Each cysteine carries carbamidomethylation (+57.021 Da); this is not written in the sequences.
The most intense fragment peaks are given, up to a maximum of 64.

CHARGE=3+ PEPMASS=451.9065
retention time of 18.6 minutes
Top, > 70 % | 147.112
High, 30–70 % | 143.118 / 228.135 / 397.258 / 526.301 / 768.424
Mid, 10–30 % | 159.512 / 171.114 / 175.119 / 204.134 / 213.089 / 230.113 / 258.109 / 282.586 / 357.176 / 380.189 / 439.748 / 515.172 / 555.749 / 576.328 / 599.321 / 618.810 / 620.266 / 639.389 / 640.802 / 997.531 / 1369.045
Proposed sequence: VQETQEIEHIK (prob. 99%)
Formula: C58H96N16O21 | Theoretical neutral mass: 1352.6936 Da | Matched intensity: 55% | Backbone bonds with an ion: 7 of 10 | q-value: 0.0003
Peaks accounted for: 147.112 is y1 | 228.135 is b2 | 230.113 is internal TQ | 258.109 is internal QE | 357.176 is b3 | 397.258 is y3 | 439.748 is y7-H2O 2+ | 526.301 is y4 | 618.810 is y10-H2O 2+ | 639.389 is y5 | 768.424 is y6 | 997.531 is y8

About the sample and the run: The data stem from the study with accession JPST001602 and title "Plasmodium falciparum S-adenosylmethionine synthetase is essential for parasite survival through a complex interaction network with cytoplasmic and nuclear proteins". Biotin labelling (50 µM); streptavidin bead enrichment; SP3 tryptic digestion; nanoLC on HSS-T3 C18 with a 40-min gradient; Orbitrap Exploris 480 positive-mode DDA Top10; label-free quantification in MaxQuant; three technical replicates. Peptides were generated by digestion with trypsin. Fragmentation | HCD.